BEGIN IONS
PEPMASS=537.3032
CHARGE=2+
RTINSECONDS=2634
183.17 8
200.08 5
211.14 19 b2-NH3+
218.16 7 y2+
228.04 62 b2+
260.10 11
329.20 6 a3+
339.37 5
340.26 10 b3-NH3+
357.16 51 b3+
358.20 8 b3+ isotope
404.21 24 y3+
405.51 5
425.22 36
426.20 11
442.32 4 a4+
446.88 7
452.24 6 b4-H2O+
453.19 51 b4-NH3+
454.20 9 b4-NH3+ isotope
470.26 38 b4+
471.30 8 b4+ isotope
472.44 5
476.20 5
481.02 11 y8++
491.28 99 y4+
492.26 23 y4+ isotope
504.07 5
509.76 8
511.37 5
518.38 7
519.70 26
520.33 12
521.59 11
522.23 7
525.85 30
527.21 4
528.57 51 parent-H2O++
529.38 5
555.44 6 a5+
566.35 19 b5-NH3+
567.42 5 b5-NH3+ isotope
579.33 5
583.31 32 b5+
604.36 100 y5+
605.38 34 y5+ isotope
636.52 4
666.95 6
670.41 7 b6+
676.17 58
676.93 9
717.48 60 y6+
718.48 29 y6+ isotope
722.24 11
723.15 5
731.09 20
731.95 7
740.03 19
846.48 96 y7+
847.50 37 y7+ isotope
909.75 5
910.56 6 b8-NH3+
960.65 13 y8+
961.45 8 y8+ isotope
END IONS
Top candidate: LNELLSWAK (confidence 99%)
Mods: none
Elemental formula: C50H80N12O14
Mass error: +0.1 ppm
Bonds covered: 7 of 8
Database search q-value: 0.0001
Species: Trypanosoma brucei
Measured neutral mass: 1072.592 Da
Residues the ladder does not order: A8-K9

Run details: The specimen is from Trypanosoma brucei brucei TREU927. The sample: strain: TREU927; material: affinity-purified mitoribosomal small subunit assembly intermediate. The digest was prepared with trypsin. The data come from LTQ Orbitrap Elite. Fragment tolerance: 0.5 m/z.